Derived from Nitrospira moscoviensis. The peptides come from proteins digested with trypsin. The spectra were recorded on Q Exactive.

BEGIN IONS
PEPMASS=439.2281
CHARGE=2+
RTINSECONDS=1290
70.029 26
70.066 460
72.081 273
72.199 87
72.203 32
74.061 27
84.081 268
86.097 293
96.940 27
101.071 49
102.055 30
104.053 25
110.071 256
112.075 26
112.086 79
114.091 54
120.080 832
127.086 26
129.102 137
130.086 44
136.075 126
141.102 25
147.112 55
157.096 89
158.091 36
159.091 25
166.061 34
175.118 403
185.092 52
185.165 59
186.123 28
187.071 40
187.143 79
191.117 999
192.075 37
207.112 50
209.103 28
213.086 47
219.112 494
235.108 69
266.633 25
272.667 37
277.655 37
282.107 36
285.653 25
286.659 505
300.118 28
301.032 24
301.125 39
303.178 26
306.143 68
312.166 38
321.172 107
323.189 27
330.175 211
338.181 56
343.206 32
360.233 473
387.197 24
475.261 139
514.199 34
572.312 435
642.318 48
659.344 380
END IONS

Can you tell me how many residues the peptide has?
The peptide is 8 residues long.

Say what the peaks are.
* 175.118 = y1
* 360.233 = y3
* 475.261 = y4
* 572.312 = y5
* 286.659 = y5(2+)
* 659.344 = y6
* 330.175 = y6(2+)
* 219.112 = b2
* 306.143 = b3
* 158.091 = y1-NH3
* 343.206 = y3-NH3
* 277.655 = y5-H2O(2+)
* 642.318 = y6-NH3
* 321.172 = y6-H2O(2+)
* 191.117 = a2
* 157.096 = internal SP-CO
* 185.092 = internal SP
* 186.123 = internal GK
* 207.112 = internal FS-CO
* 213.086 = internal PD
* 235.108 = internal FS
* 282.107 = internal SPD-H2O
* 300.118 = internal SPD
* 70.066 = P immonium
* 84.081 = K-NH3 immonium
* 112.086 = R-NH3 immonium
* 120.080 = F immonium

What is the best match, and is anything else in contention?
* AFSPDGKR	near certain, 98%

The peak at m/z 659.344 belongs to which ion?
m/z: 659.344 | Ion: y6 | Description: the last 6 residues (SPDGKR), charge 1+

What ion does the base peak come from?
m/z 191.117, ion a2, the first 2 residues (AF), charge 1+, minus CO.

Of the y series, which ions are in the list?
y1, y3, y4, y5 and y6.

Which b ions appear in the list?
b2 and b3.